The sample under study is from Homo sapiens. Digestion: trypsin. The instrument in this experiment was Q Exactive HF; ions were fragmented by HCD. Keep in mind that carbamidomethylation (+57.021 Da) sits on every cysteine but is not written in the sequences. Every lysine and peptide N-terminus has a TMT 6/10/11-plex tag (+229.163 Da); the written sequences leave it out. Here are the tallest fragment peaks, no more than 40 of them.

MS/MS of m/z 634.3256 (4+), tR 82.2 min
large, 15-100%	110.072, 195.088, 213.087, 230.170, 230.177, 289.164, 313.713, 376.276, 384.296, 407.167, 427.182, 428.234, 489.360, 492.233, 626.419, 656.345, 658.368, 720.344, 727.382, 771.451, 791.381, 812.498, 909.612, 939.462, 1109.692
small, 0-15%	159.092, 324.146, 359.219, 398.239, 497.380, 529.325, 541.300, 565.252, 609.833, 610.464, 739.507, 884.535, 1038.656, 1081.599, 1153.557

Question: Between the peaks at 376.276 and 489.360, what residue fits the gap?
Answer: The gap amounts to 113.084; the matching residue is leucine or isoleucine (L/I) at residue mass 113.084.

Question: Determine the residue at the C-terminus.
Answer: That is lysine (K).

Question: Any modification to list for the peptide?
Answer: Yes. The peptide carries the following: oxidation on M1.

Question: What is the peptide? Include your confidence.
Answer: M[+15.9949]DIDAPDVDVHGPDWHLK - near certain

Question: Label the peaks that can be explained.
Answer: imm(H) (110.07); imm(W) (159.09); HG internal (195.09); PD internal (213.09); intact tag (230.17); y3++ (313.71); WH internal (324.15); y1+ (376.28); y4-NH3++ (398.24); HGPD internal (407.17); PDVD internal (427.18); b2-CH4SO+ (428.23); y2+ (489.36); b2+ (492.23); y7++ (541.30); y8++ (609.83); y3+ (626.42); b4-CH4SO+ (656.35); b4+ (720.34); b5-CH4SO+ (727.38); b5+ (791.38); y4+ (812.50); b7-CH4SO+ (939.46); y7+ (1081.60); b9-CH4SO+ (1153.56)

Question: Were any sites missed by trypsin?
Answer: No.